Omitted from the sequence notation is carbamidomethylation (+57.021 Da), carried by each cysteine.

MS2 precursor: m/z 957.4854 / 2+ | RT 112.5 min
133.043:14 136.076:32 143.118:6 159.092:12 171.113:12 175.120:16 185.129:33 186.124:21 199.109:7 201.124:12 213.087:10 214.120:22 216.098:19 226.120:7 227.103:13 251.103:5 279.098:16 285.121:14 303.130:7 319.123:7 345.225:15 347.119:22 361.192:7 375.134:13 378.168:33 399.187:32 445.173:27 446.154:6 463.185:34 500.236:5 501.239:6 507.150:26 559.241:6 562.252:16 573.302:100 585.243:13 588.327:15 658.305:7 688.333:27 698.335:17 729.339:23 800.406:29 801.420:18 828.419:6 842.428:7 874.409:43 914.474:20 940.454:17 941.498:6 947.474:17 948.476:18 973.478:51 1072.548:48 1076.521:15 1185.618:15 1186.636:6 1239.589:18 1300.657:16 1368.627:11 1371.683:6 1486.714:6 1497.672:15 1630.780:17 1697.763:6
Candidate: IAVGSDADIVVWDPEATR
Probability: 90%
Calculated monoisotopic mass: 1912.9531 Da | Error: +1.7 ppm | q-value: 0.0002 | Precursor neutral mass: 1912.956 Da | Order not shown by the fragments: I1-A2, G4-S5, P14-T17
Peak labels: 159.092 W immonium; 175.120 y1; 185.129 b2; 399.187 PEAT internal; 573.302 y5; 688.333 y6; 729.339 b8; 842.428 b9; 874.409 y7; 941.498 b10; 948.476 precursor-H2O^2; 973.478 y8; 1072.548 y9; 1300.657 y11; 1371.683 y12; 1486.714 y13; 1630.780 y15

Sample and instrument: The sample is from Nematostella vectensis. The sample: material: whole polyps (3 females pooled); strain: North Carolina population; treatment: control (20 °C, normal conditions). The proteins were cleaved with trypsin. Tandem mass spectra were obtained on Q Exactive by means of HCD fragmentation.